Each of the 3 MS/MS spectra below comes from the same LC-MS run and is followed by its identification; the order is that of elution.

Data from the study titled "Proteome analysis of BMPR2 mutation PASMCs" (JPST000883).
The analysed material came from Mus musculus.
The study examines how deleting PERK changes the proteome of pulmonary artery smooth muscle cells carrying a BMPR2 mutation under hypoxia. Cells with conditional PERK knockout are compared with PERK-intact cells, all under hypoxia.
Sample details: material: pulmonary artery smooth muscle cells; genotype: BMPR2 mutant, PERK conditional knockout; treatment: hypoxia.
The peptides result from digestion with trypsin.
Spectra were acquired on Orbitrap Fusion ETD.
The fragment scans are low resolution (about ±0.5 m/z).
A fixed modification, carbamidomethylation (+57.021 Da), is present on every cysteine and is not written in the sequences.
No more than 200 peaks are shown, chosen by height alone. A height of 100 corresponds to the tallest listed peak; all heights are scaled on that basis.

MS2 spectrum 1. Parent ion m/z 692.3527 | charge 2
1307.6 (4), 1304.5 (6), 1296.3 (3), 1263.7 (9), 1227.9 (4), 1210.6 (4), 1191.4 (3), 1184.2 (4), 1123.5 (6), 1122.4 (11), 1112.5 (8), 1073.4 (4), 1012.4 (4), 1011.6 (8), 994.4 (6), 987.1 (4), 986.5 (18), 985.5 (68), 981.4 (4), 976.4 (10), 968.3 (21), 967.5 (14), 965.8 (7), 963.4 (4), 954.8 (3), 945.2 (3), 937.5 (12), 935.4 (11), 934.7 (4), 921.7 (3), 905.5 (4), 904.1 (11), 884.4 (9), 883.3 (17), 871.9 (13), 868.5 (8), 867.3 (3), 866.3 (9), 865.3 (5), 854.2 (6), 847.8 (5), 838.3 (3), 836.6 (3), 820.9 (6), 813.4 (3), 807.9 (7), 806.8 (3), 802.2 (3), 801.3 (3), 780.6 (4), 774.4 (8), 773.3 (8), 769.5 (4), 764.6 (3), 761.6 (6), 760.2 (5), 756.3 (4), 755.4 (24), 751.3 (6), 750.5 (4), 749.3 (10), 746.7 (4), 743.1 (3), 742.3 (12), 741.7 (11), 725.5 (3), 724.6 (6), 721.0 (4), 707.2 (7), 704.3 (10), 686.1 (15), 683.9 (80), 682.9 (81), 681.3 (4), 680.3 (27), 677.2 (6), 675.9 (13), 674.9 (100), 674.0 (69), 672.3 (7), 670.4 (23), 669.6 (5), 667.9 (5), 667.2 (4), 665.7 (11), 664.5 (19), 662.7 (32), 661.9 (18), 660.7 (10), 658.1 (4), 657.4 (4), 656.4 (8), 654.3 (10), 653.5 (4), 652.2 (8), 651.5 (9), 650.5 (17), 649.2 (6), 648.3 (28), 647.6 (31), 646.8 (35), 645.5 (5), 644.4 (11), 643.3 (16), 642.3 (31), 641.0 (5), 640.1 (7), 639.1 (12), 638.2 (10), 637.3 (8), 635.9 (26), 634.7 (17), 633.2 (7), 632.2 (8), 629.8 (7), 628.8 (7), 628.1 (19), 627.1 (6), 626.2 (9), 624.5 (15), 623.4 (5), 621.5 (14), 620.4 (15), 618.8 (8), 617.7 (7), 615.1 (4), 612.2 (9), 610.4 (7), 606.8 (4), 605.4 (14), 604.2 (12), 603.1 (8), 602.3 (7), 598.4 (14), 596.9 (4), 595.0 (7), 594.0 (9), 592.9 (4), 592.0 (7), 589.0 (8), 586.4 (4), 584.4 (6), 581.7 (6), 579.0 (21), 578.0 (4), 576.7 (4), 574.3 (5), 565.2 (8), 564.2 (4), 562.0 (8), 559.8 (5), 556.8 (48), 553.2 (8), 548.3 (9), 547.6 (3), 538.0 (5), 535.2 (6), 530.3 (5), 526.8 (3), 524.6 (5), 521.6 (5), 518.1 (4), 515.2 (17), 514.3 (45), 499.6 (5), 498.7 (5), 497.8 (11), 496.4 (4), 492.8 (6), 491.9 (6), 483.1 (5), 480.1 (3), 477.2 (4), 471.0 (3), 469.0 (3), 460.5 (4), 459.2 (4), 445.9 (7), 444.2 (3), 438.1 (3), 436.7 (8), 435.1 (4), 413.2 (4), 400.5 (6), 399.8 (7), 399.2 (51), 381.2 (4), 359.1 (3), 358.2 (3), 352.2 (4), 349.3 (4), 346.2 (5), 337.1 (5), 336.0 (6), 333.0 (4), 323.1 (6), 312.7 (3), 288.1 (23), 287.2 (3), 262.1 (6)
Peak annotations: 262.1 -> y_2 +SR, 399.2 -> y_3 +H, 514.3 -> y_4 +D, 642.3 -> y_5 +K, 755.4 -> y_6 +L, 883.3 -> y_7 +Q, 1011.6 -> y_8 +Q, 1112.5 -> y_9 +T, 556.8 -> y_9^2+, 742.3 -> b_7, 985.5 -> b_9 +KD, 1122.4 -> b_10 +H, 381.2 -> y_3-H2O, 612.2 -> b_6-NH3, 967.5 -> b_9-H2O, 682.9 -> precursor-H2O^2+, 515.2 -> y_4 13C, 643.3 -> y_5 13C, 743.1 -> b_7 13C, 756.3 -> y_6 13C, 884.4 -> y_7 13C, 986.5 -> b_9 13C, 1123.5 -> b_10 13C
Proposed sequence: AAETQQLKDHSR (99%)
PTMs: none
Chemical formula: C56H94N20O21
Calculated mass: 1382.6902 Da
Precursor neutral mass: 1382.691 Da

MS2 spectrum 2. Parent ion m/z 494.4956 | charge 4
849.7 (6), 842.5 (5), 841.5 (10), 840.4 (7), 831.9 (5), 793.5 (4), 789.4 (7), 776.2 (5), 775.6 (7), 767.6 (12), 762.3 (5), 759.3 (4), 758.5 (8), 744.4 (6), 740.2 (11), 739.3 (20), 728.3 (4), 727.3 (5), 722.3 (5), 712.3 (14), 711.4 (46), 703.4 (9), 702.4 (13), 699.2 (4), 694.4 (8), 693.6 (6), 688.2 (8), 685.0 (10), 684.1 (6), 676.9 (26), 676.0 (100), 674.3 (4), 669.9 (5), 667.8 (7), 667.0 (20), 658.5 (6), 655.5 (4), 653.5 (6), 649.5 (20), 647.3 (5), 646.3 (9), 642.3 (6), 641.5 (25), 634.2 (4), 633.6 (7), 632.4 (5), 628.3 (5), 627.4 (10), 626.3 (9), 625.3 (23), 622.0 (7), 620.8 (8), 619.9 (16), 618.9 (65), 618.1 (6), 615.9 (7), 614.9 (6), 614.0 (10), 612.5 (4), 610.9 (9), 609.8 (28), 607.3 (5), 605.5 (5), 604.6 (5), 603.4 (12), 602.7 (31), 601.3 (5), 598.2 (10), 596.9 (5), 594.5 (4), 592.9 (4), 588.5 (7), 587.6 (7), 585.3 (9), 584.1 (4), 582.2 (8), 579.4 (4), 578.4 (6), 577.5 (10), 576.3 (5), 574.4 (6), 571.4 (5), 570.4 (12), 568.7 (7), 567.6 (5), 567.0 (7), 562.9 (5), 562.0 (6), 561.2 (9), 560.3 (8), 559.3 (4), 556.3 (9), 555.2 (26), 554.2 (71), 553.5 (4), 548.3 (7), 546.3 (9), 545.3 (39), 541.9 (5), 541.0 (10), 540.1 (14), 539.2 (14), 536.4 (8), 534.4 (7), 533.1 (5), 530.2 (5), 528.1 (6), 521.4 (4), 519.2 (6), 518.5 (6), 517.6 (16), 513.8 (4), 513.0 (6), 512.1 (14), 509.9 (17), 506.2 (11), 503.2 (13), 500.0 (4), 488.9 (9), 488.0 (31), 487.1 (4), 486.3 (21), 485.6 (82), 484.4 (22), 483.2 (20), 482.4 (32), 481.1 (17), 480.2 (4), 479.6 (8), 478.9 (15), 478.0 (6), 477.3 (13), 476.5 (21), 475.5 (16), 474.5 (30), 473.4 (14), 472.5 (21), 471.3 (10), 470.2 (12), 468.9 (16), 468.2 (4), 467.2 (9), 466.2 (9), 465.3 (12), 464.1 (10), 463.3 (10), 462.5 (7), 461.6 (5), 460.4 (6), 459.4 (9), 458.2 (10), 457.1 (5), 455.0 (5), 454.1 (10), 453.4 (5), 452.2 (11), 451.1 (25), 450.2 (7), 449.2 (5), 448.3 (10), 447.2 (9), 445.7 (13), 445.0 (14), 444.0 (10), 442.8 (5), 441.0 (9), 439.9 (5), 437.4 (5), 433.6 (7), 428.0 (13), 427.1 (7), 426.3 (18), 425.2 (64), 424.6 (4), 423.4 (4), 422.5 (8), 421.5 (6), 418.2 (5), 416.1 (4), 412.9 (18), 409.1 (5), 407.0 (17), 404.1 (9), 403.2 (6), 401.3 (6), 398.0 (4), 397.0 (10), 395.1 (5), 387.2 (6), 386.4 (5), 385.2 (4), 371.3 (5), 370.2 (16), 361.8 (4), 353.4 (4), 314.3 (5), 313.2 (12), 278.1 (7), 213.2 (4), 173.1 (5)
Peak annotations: 425.2 -> y_3 +FMK, 554.2 -> y_4 +E, 625.3 -> y_5 +A, 739.3 -> y_6 +N, 470.2 -> y_8^2+ +AE, 559.3 -> b_5, 618.9 -> b_11^2+, 676.0 -> b_12^2+ +N, 711.4 -> b_13^2+ +A, 545.3 -> b_10-H2O^2+, 426.3 -> y_3 13C, 555.2 -> y_4 13C, 626.3 -> y_5 13C, 740.2 -> y_6 13C
Proposed sequence: EATKEVHIQAENAEFMK (99%)
PTMs: none
Chemical formula: C85H135N23O29S
Calculated mass: 1973.9517 Da
Precursor neutral mass: 1973.953 Da

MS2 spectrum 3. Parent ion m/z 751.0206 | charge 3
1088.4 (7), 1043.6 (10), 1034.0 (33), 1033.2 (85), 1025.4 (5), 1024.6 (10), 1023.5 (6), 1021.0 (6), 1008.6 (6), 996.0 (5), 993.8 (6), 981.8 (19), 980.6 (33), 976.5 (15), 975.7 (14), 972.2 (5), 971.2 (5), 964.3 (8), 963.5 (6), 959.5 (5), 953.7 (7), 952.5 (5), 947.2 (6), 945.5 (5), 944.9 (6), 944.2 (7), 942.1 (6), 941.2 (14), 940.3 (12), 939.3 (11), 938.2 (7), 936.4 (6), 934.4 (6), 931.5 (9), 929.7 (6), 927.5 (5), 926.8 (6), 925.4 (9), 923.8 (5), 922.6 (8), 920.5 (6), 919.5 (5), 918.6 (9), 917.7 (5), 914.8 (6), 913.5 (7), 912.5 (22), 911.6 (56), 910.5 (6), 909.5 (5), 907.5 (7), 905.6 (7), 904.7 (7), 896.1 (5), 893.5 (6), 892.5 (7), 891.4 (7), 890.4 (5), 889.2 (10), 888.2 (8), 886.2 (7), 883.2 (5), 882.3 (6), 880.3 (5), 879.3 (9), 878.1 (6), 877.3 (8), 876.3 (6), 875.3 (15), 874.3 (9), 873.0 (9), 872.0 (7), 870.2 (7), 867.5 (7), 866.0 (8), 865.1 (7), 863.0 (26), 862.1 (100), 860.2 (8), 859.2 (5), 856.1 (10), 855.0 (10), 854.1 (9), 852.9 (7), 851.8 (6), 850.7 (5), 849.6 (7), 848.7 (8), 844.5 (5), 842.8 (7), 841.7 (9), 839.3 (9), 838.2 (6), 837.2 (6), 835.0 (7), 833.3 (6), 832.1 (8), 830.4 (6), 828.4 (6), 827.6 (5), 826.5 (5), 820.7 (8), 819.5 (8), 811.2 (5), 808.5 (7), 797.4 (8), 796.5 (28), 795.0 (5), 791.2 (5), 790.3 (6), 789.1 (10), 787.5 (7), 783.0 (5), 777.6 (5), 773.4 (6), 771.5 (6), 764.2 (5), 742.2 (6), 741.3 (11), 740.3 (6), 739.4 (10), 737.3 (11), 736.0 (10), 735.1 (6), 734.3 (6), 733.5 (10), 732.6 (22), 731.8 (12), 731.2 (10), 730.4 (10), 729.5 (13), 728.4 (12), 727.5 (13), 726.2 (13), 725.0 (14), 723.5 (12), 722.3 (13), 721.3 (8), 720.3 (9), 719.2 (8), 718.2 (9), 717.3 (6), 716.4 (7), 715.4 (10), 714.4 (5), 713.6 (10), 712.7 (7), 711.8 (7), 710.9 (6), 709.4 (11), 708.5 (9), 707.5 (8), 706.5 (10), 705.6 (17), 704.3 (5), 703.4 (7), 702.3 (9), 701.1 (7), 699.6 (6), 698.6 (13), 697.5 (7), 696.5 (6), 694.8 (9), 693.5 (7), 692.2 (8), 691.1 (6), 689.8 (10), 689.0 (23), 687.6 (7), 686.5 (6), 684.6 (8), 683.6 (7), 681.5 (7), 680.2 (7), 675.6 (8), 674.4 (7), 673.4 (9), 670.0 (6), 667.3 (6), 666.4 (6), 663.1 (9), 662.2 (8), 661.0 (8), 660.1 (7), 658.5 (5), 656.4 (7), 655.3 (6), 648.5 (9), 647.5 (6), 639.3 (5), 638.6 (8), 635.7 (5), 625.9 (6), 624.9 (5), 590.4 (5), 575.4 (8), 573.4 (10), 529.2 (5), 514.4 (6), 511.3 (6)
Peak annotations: 731.8 -> y_12^2+, 796.5 -> y_13^2+ +E, 862.1 -> y_14^2+ +M, 911.6 -> y_15^2+ +V, 1033.2 -> y_17^2+ +NE, 573.4 -> y_5 or y_10^2+
Proposed sequence: SVNEVMEWMNNVMNAQAKR (90%)
PTMs: none
Chemical formula: C93H151N29O30S3
Calculated mass: 2250.0344 Da
Precursor neutral mass: 2250.040 Da